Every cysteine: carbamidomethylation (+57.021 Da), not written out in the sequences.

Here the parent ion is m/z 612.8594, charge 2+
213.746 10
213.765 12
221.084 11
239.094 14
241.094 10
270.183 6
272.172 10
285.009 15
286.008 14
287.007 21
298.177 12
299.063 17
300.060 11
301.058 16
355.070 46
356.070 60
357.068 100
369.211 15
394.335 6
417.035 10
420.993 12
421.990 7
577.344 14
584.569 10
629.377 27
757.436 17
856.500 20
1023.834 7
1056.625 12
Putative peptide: APK(+72.02)VQPFLPR, probability 0.90
Formula: C58H93N15O14
Error: +1.3 ppm
Matched intensity: 21%
Observed mass: 1223.704 Da
Order not shown by the fragments: P6-L8, P9-R10
Peak assignments: 272.172: y2, 369.211: b3, 577.344: y9++, 629.377: y5, 757.436: y6, 856.500: y7, 1056.625: y8

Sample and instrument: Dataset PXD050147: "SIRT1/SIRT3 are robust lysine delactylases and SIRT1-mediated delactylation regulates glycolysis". Source species: Homo sapiens. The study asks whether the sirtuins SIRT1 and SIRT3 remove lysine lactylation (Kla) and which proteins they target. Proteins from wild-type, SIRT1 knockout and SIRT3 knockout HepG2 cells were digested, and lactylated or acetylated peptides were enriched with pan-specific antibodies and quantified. Experimental condition: strain: HepG2; material: cells; health: hepatoblastoma; genotype: wild type; extract: lysine lactylation peptide enrichment (pan anti-Kla). Enzyme: trypsin. Instrument: Q Exactive HF (fragmentation by HCD).